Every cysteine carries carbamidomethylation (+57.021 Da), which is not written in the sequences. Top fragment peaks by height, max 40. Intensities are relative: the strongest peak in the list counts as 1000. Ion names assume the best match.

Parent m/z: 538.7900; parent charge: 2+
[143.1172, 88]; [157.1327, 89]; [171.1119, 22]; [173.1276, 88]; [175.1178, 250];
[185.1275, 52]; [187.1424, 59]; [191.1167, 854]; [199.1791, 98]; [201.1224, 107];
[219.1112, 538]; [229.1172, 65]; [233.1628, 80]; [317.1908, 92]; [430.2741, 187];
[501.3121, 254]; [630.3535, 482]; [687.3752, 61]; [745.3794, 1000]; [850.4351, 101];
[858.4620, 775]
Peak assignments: 157.1327 internal-AL-CO; 175.1178 y1; 185.1275 internal-AL; 191.1167 a2; 201.1224 internal-LD-CO; 219.1112 b2; 229.1172 internal-LD; 317.1908 y3; 430.2741 y4; 501.3121 y5; 630.3535 y6; 745.3794 y7; 858.4620 y8
Interpretation: AFLDEALAAR
Estimated confidence: confident, 99%
PTMs: none
Chemical formula: C48H77N13O15
Precursor error: -0.7 ppm
Explained intensity: 89%
Bond coverage: 7 of 9
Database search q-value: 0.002
Residues the ladder does not order: A1-F2

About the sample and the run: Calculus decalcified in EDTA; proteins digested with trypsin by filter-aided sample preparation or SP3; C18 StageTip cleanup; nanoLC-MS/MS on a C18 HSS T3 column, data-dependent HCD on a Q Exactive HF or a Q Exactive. Sample details: organism: Homo sapiens; material: dental calculus (ancient). Proteolysis was carried out with trypsin. These spectra were measured on Q Exactive HF.